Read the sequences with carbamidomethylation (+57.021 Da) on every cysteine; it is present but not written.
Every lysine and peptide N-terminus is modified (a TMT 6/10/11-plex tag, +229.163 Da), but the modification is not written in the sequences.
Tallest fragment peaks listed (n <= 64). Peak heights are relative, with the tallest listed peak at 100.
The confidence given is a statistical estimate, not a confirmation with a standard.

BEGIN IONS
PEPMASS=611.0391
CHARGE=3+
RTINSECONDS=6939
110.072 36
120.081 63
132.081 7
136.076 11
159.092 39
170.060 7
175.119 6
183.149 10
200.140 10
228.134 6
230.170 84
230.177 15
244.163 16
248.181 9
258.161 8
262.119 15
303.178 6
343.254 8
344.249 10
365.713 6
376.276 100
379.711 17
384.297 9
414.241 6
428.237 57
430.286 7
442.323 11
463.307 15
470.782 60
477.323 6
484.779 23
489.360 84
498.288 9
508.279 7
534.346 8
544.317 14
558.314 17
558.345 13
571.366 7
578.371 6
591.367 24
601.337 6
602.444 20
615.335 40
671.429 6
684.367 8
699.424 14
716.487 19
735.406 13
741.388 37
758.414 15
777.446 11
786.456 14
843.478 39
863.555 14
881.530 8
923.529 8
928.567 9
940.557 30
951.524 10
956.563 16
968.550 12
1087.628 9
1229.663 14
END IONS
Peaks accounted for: {"y1": 376.276, "y2": 489.360, "cleaved tag": 230.170, "imm. F": 120.081, "b5++": 428.237, "b8++": 615.335, "imm. W": 159.092, "b4-NH3": 741.388, "a6": 940.557, "b6++": 484.779, "y3": 602.444, "y4": 716.487, "b4++": 379.711, "b7++": 558.314, "b4": 758.414, "int. FN": 262.119, "y5": 863.555, "b8": 1229.663, "b6": 968.550, "int. NI-CO": 200.140, "b6-NH3": 951.524, "b2-NH3": 498.288, "b3-NH3": 684.367, "b2++": 258.161, "int. NI": 228.134}
Leading candidate: REWGPIFNILK
Estimated confidence: high
Modified residues: only the fixed ones
Elemental formula: C82[13C]8H141N19[15N]2O19
Monoisotopic mass: 1830.0922 Da
Precursor mass error: +1.8 ppm
Bond coverage: 8 of 10
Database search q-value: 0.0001
Protein: LINE-1 retrotransposable element ORF1 protein (L1RE1, Q9UN81)
Residues: 262-272
Protein's organism: Homo sapiens
Likely also present: SIQLDGLVWGASK/3 at m/z 611.36, with b2 430.286, y2 463.307, y3 534.346, b3 558.345, y4 591.367, b4 671.429, y5 777.446, b5 786.456, b6 843.478, b7 956.563

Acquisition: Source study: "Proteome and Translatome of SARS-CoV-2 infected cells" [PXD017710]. Taxon: Homo sapiens. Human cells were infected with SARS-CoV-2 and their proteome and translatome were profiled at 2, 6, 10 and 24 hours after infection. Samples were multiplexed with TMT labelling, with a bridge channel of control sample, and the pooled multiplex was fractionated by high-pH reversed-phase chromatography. Sample details: run type: fraction series; material: cells; fraction: 8. Proteins were subjected to digestion with trypsin. The spectra come from Q Exactive HF, and fragmentation was by HCD.